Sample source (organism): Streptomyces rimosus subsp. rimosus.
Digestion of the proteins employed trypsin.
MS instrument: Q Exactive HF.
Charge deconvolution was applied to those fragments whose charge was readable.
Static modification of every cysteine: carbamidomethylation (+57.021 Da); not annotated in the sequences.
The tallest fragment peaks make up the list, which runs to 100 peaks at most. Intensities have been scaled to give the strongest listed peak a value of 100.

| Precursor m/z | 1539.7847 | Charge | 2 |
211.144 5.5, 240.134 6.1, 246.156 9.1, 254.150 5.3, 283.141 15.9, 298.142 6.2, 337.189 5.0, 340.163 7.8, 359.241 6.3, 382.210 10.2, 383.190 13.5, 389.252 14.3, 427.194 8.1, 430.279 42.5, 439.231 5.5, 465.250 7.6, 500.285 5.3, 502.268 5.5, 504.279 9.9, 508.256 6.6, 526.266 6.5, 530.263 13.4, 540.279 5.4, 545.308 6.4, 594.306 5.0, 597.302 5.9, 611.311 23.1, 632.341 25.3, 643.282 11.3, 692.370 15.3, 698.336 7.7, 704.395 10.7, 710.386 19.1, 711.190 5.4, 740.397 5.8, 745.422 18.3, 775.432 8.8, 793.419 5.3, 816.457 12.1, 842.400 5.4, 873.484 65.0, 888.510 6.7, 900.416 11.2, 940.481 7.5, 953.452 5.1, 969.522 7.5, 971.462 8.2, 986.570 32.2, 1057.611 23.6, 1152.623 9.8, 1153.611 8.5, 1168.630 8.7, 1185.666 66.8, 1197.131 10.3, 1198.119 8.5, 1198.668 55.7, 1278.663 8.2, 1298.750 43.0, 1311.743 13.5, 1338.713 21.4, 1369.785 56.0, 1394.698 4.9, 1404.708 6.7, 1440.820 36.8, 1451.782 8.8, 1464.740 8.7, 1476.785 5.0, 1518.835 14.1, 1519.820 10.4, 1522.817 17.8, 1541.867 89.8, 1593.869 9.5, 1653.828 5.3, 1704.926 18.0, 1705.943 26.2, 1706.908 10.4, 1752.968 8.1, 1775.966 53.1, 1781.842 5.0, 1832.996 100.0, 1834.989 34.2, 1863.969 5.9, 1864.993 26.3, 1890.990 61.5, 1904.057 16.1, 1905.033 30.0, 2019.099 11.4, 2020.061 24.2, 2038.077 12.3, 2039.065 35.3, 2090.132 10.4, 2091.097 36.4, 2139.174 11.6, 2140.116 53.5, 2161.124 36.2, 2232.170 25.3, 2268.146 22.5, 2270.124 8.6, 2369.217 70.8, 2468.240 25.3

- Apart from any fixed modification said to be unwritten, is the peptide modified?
  No modification to report.

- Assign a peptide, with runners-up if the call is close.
  ALSGPGQVTETFDAYTAAIQALGALSDAIAR
Estimated probability: 99%

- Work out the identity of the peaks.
  246.16 (y2); 359.24 (y3); 430.28 (y4); 545.31 (y5); 632.34 (y6); 745.42 (y7); 816.46 (y8); 873.48 (y9); 986.57 (y10); 1057.61 (y11); 1185.67 (y12); 1298.75 (y13); 1369.79 (y14); 1440.82 (y15); 1541.87 (y16); 1704.93 (y17); 1775.97 (y18); 1890.99 (y19); 2038.08 (y20); 2268.15 (y22); 2369.22 (y23); 2468.24 (y24); 611.31 (b7); 710.39 (b8); 940.48 (b10); 969.52 (y10-NH3); 1168.63 (y12-NH3); 2020.06 (y20-H2O); 254.15 (b3-H2O); 465.25 (b6-H2O); 692.37 (b8-H2O); 793.42 (b9-H2O); 283.14 (int PGQ); 340.16 (int GPGQ); 382.21 (int PGQV); 1705.94 (y17 isotope)

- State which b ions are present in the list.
  b7, b8 and b10.

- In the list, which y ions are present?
  y2, y3, y4, y5, y6, y7, y8, y9, y10, y11, y12, y13, y14, y15, y16, y17, y18, y19, y20, y22, y23 and y24.

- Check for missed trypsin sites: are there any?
  Zero.